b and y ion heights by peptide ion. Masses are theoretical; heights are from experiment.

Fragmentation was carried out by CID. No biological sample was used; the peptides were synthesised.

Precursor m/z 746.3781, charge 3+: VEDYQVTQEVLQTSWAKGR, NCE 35
229.118	3	b_2
344.145	5	b_3
507.209	2	b_4
523.791	1	y_9++
617.352	2	y_5
635.267	4	b_5
637.846	3	y_11++
701.875	5	y_12++
704.384	2	y_6
734.336	12	b_6
752.399	4	y_13++
801.934	28	y_14++
805.432	2	y_7
865.963	29	y_15++
933.490	2	y_8
947.495	20	y_16++
1005.008	100	y_17++
1046.574	2	y_9
1069.529	12	y_18++

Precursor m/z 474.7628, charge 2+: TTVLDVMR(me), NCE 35
189.135	9	y_1
203.103	28	b_2
267.639	1	y_4++
302.171	18	b_3
320.175	8	y_2
324.181	1	y_5++
373.715	14	y_6++
415.255	19	b_4
419.243	10	y_3
424.239	5	y_7++
530.282	8	b_5
534.270	46	y_4
629.350	5	b_6
647.354	80	y_5
746.423	100	y_6
760.391	8	b_7
847.471	1	y_7

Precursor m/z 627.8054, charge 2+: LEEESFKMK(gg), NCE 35
243.134	52	b_2
261.156	44	y_1
372.177	23	b_3
377.699	4	y_5++
392.196	50	y_2
432.211	3	b_7++
442.221	3	y_6++
497.731	86	b_8++
501.219	26	b_4
506.742	20	y_7++
520.291	67	y_3
571.263	97	y_8++
588.251	31	b_5
667.360	67	y_4
735.320	27	b_6
754.392	100	y_5
863.415	20	b_7
883.434	49	y_6
994.455	61	b_8
1012.477	98	y_7
1141.519	3	y_8

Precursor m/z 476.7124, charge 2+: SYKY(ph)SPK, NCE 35
147.113	5	y_1
244.166	9	y_2
251.103	11	b_2
331.198	9	y_3
351.665	83	y_5++
355.133	6	b_5++
379.198	5	b_3
403.660	6	b_6++
433.196	25	y_6++
574.227	75	y_4
622.227	14	b_4
702.322	100	y_5
709.259	21	b_5
806.312	21	b_6
865.386	2	y_6

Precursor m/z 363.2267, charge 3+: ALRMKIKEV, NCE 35
118.086	12	y_1
171.118	4	b_3++
185.128	23	b_2
244.658	12	y_4++
300.686	15	b_5++
308.705	4	y_5++
341.230	27	b_3
357.228	100	b_6++
375.224	19	y_3
421.276	50	b_7++
452.276	65	y_7++
472.270	23	b_4
485.797	54	b_8++
488.308	38	y_4
508.818	31	y_8++
600.365	19	b_5
713.449	8	b_6

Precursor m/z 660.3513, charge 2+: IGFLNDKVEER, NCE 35
304.162	53	y_2
318.181	21	b_3
431.265	3	b_4
433.204	23	y_3
445.222	10	y_7++
501.764	38	y_8++
532.273	28	y_4
545.308	4	b_5
575.299	66	y_9++
603.809	100	y_10++
775.394	31	y_6
788.430	7	b_7
887.499	11	b_8
889.437	71	y_7
1002.521	24	y_8
1016.541	44	b_9
1145.584	11	b_10
1149.590	3	y_9
1206.611	3	y_10

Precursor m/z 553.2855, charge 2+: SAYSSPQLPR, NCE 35
159.076	1	b_2
175.119	3	y_1
272.172	32	y_2
322.140	17	b_3
349.203	2	y_6++
385.256	9	y_3
409.172	15	b_4
474.251	100	y_8++
496.204	25	b_5
509.769	4	y_9++
513.314	5	y_4
593.257	1	b_6
610.367	94	y_5
697.399	39	y_6
721.315	5	b_7
784.431	55	y_7
834.399	27	b_8
931.452	2	b_9
947.495	14	y_8

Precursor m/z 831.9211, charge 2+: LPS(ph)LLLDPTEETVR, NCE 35
274.187	3	y_2
375.235	11	y_3
378.142	5	b_3
473.727	4	y_8++
491.227	9	b_4
504.278	18	y_4
530.269	7	y_9++
586.812	8	y_10++
604.311	18	b_5
633.320	12	y_5
643.354	11	y_11++
717.395	30	b_6
726.853	18	y_12++
734.368	53	y_6
775.379	40	y_13++
832.422	2	b_7
929.474	5	b_8
946.448	100	y_8
1059.532	70	y_9
1159.565	1	b_10
1172.616	25	y_10
1285.700	6	y_11
1288.607	3	b_11
1452.698	4	y_12
1488.723	3	b_13

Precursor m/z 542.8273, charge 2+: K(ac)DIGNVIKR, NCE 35
175.119	14	y_1
228.626	1	b_4++
258.187	2	y_4++
286.140	51	b_2
303.214	23	y_2
315.208	2	y_5++
343.719	6	y_6++
391.724	3	b_7++
399.224	31	b_3
400.261	79	y_7++
416.298	30	y_3
456.245	5	b_4
457.775	7	y_8++
515.366	22	y_4
570.288	5	b_5
629.409	16	y_5
669.357	24	b_6
686.431	80	y_6
782.441	19	b_7
799.515	100	y_7
910.536	4	b_8
914.542	14	y_8

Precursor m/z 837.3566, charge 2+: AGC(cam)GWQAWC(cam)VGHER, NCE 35
289.096	4	b_3
304.162	9	y_2
346.118	2	b_4
441.220	13	y_3
498.242	62	y_4
507.732	1	y_8++
532.197	18	b_5
571.762	3	y_9++
597.310	30	y_5
660.256	12	b_6
664.801	5	y_10++
685.779	5	b_12++
693.312	20	y_11++
731.293	18	b_7
757.341	90	y_6
773.327	38	y_12++
801.838	13	y_13++
917.372	15	b_8
943.420	89	y_7
1014.457	100	y_8
1077.403	10	b_9
1142.516	58	y_9
1176.471	15	b_10
1233.493	6	b_11
1328.595	7	y_10
1370.552	10	b_12
1385.617	15	y_11
1499.594	10	b_13

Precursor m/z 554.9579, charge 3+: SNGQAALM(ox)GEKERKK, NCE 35
202.082	6	b_2
259.104	5	b_3
344.727	2	y_5++
387.162	1	b_4
431.309	1	y_3
437.759	2	y_7++
458.199	2	b_5
511.277	5	y_8++
529.237	3	b_6
567.819	6	y_9++
603.337	22	y_10++
616.782	1	b_12++
638.856	74	y_11++
694.833	7	b_13++
702.885	30	y_12++
731.396	100	y_13++
758.880	22	b_14++
788.417	2	y_14++
789.356	2	b_8

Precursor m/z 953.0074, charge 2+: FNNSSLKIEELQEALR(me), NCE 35
302.219	2	y_2
373.256	8	y_3
376.162	3	b_3
452.748	2	b_8++
463.194	2	b_4
502.298	7	y_4
550.226	2	b_5
581.791	2	b_10++
621.856	4	y_10++
630.357	14	y_5
663.310	5	b_6
678.398	3	y_11++
721.914	3	y_12++
743.441	22	y_6
765.430	9	y_13++
766.883	2	b_13++
791.405	7	b_7
802.402	1	b_14++
822.452	12	y_14++
858.944	1	b_15++
872.484	29	y_7
879.473	10	y_15++
904.489	29	b_8
1001.526	91	y_8
1033.531	12	b_9
1114.610	100	y_9
1162.574	8	b_10
1242.705	56	y_10
1275.658	5	b_11
1355.789	18	y_11
1403.717	3	b_12
1442.821	12	y_12
1529.853	4	y_13
1532.759	4	b_13
1603.796	1	b_14
1716.880	4	b_15

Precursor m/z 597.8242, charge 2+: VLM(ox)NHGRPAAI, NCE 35
361.209	5	y_7++
371.229	32	y_4
412.713	9	b_7++
418.230	9	y_8++
461.240	5	b_8++
474.238	14	b_4
491.748	86	y_9++
496.758	50	b_9++
527.330	14	y_5
532.277	100	b_10++
548.290	41	y_10++
584.352	68	y_6
611.297	23	b_5
668.318	9	b_6
721.410	27	y_7
824.420	55	b_7
835.453	36	y_8
982.489	9	y_9